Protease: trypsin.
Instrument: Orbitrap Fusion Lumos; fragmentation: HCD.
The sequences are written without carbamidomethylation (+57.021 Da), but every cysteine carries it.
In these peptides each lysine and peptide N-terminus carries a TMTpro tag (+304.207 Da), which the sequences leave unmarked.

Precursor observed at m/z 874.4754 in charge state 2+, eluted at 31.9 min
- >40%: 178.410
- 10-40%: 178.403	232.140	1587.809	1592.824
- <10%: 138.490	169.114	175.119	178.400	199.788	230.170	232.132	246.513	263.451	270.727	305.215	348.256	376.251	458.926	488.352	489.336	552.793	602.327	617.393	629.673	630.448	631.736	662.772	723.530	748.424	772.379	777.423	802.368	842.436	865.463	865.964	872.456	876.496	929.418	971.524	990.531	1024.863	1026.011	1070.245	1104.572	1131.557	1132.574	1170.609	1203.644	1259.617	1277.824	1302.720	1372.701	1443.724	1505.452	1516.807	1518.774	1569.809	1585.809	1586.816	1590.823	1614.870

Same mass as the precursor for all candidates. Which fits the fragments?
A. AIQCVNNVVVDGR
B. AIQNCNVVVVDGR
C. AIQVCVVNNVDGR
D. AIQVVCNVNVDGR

Choice A, AIQCVNNVVVDGR.

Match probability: 0.99
Fragment ions: y1 (175.119); y2 (232.140); intact tag (305.215); a1 (348.256); b1 (376.251); b2 (489.336); b3 (617.393); b4 (777.423); precursor-H2O(2+) (865.463); precursor-NH3(2+) (865.964); y8 (872.456); b5 (876.496); y9 (971.524); b6 (990.531); b7 (1104.572); y10 (1131.557); b8 (1203.644); y11 (1259.617); b9 (1302.720); y12 (1372.701); b11 (1516.807)